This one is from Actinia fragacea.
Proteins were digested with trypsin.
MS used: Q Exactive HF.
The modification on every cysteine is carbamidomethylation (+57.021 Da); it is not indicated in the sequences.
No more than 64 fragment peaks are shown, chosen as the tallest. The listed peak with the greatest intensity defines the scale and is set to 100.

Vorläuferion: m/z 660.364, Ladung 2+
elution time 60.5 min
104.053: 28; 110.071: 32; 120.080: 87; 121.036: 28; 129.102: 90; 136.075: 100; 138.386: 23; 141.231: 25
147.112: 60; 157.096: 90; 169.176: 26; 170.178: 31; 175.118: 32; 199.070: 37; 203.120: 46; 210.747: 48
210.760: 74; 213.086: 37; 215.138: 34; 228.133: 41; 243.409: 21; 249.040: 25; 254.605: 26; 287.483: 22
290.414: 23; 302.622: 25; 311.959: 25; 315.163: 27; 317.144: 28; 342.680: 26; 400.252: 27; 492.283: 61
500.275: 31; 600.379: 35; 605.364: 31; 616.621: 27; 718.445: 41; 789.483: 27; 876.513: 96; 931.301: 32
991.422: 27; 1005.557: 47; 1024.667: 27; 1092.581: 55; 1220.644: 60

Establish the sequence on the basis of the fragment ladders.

The precursor m/z of 660.364 at charge 2+ translates to a neutral mass of 1318.713 Da.

y series | from C-terminus | start H2O + H+ (19.018):
y1 147.112: +128.094 = K
y(n) 492.283: +345.171 = a stretch that the mass alone does not identify
y(n) 605.364: +113.081 = L/I
y(n) 718.445: +113.081 = L/I
y(n) 789.483: +71.038 = A
y(n) 876.513: +87.030 = S
y(n) 1005.557: +129.044 = E
y(n) 1092.581: +87.024 = S
y(n) 1220.644: +128.063 = a gap that fits Q, or A + G (order open)
From the final y ion to the full peptide (MH+): 99.08 = V

From a start of one proton (1.007), the b ions read from the N-terminal end:
b(n) 157.096: +156.089 = a gap that fits R, or G + V (order open)
b(n) 228.133: +71.037 = A
b(n) 315.163: +87.030 = S

Across the two ladders, b 157.096 to the complement of y 1220.644: 57.01 = G

Sequence with mass gaps: VGASESALL[345.171 Da]K. L = Leu or Ile.

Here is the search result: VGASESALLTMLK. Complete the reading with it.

The gap of 345.171 is TML, calculated 345.172.
Its calculated mass is 1318.717 Da, and the precursor gives 1318.713.

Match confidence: 99%
Ion assignments:
147.112,y_1
492.283,y_4
605.364,y_5
718.445,y_6
789.483,y_7
876.513,y_8
1005.557,y_9
1092.581,y_10
1220.644,y_12
157.096,b_2
228.133,b_3
315.163,b_4
129.102,a_2
215.138,int LT
104.053,imm M